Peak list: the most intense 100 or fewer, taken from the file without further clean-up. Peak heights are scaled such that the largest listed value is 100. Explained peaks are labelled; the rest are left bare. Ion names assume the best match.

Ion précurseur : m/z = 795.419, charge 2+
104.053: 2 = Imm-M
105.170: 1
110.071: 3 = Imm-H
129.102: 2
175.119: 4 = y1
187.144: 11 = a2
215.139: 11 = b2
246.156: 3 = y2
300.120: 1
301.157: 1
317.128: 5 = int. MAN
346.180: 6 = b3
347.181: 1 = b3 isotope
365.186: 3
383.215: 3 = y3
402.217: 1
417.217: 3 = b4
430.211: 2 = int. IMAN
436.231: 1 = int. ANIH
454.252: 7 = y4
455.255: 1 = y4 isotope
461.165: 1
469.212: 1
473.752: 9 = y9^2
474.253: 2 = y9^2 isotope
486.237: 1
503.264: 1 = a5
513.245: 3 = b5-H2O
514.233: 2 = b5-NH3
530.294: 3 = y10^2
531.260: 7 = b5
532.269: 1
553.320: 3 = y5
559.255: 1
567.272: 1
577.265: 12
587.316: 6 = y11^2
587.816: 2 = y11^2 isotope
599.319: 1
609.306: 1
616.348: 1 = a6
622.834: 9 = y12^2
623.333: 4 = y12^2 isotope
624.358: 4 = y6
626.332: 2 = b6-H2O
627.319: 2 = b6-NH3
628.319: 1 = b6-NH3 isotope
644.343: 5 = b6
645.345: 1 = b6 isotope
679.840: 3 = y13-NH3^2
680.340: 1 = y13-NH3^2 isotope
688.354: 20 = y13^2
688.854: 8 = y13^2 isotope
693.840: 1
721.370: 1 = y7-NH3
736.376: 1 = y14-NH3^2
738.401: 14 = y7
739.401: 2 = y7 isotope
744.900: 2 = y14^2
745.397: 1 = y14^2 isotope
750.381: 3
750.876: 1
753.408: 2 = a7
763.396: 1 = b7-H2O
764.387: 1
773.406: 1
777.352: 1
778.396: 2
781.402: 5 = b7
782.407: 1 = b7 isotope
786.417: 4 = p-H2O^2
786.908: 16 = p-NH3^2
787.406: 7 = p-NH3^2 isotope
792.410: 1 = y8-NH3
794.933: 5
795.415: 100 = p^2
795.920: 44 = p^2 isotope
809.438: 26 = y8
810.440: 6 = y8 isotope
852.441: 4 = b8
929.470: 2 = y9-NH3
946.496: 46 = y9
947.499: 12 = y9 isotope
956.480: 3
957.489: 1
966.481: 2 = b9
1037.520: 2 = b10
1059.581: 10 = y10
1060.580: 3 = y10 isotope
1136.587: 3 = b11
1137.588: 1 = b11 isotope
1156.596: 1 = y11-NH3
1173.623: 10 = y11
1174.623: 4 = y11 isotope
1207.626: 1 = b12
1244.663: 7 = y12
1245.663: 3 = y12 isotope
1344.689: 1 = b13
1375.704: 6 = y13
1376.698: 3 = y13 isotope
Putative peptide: TIMANIHANAVAHAR (high)
Share of listed intensity explained: 91% | Backbone bonds with an ion: 14 of 14 | From protein: Glutamate dehydrogenase (Amuc_2051, B2UP90) | Location: 404-418 | Neutral mass: 1588.823 Da | Order taken from the database: none

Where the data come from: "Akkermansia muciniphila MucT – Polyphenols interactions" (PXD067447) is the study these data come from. organism=Akkermansia muciniphila ATCC BAA-835. Recorded for this sample: strain: MucT (ATCC BAA-835); material: cells; medium: basal medium; treatment: vehicle control; time: 21 h. enzyme=trypsin. MS/MS on Orbitrap Exploris 480, fragmentation by HCD.